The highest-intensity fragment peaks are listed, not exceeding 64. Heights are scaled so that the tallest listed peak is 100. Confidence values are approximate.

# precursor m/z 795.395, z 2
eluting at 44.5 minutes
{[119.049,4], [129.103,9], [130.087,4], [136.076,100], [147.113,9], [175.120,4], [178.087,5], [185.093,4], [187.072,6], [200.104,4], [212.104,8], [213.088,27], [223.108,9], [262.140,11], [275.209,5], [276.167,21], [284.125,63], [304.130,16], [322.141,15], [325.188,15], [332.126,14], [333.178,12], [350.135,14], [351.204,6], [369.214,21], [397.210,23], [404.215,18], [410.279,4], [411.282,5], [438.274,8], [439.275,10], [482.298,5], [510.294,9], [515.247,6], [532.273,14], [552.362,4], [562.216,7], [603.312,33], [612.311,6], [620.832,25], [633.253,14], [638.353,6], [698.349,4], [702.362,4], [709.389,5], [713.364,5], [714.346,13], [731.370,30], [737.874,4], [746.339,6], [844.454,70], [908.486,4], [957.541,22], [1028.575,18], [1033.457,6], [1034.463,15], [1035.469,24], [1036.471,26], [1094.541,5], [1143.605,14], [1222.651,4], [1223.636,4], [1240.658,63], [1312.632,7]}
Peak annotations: 147.11 -> y1+ +K, 262.14 -> y2+ +D, 333.18 -> y3+ +A, 404.22 -> y4+ +A, 532.27 -> y5+ +Q, 603.31 -> y6+ +A, 731.37 -> y7+ +Q, 844.45 -> y8+ +L, 957.54 -> y9+ +I, 1028.58 -> y10+ +A, 1143.61 -> y11+ +D, 1240.66 -> y12+ +P, 620.83 -> y12++, 702.36 -> y13++ +Y, 187.07 -> b2+ +(+42.01)-GS, 350.14 -> b3+ +Y, 562.22 -> b5+ +PD, 633.25 -> b6+ +A, 746.34 -> b7+ +I, 129.10 -> y1-H2O+, 130.09 -> y1-NH3+, 515.25 -> y5-NH3+, 713.36 -> y7-H2O+, 714.35 -> y7-NH3+, 1222.65 -> y12-H2O+, 1223.64 -> y12-NH3+, 332.13 -> b3-H2O+, 322.14 -> a3+, 185.09 -> int. PD-CO, 200.10 -> int. QA, 213.09 -> int. PD, 284.13 -> int. PDA, 397.21 -> int. PDAI, 510.29 -> int. PDAIL, 638.35 -> int. PDAILQ, 136.08 -> imm Y
Suggested sequence: (+42.01)-GSYPDAILQAQAADK (confidence 99%)
PTMs: acetylation on the N-terminus; Molecular formula: C69H108N18O25; Monoisotopic mass: 1588.7733 Da; Intensity explained: 73%; Cleavages seen: 13 of 14; Precursor neutral mass: 1588.775 Da; Order taken from the database: G1-S2

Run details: Taxon: Homo sapiens. The proteins underwent trypsin digestion. Fragment ions were generated by HCD.